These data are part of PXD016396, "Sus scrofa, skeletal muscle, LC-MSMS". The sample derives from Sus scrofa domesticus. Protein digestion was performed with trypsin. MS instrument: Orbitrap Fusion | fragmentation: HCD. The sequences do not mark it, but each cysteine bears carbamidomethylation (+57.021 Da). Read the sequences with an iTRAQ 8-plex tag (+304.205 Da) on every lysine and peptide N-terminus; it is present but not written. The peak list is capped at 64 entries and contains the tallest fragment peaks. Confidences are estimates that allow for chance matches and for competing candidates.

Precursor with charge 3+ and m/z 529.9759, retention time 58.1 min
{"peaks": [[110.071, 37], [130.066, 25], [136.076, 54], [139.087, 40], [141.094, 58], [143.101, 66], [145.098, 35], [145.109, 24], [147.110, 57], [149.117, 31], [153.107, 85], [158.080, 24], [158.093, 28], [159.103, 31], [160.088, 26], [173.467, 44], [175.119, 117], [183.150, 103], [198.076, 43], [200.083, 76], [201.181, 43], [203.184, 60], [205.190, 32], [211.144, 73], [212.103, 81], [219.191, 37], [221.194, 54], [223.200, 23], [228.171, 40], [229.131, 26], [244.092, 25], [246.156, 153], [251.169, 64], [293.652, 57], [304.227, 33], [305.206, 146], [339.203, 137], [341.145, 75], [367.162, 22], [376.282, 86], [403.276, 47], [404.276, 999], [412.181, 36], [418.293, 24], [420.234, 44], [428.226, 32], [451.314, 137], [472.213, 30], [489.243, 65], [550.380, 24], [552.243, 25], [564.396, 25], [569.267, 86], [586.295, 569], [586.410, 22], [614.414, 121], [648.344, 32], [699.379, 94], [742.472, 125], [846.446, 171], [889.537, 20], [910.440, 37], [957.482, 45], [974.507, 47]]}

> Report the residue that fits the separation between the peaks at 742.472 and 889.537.
The gap equals 147.065 and corresponds to phenylalanine (F), which has a residue mass of 147.068.

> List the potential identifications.
VPLQFLPNEAR 99%

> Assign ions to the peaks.
ion	m/z
y1-NH3+	158.093
y1+	175.119
internal-PL-CO	183.150
internal-PL	211.144
internal-PN	212.103
y2-NH3+	229.131
internal-NE	244.092
y2+	246.156
y5++	293.652
internal-PLQ	339.203
internal-PNE	341.145
a1+	376.282
b1+	404.276
internal-PNEA	412.181
y4-NH3+	472.213
y4+	489.243
y5-NH3+	569.267
y5+	586.295
b3+	614.414
y6+	699.379
b4+	742.472
y7+	846.446
b5+	889.537
y8-NH3+	957.482
y8+	974.507

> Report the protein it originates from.
NADH dehydrogenase [ubiquinone] 1 subunit C2 (NDUFC2, A0A4X1UCN9), residues 11 to 21.

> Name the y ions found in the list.
y1, y2, y4, y5, y6, y7 and y8.

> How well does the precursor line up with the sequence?
The error is -1.8 ppm relative to the theoretical m/z of 529.9769.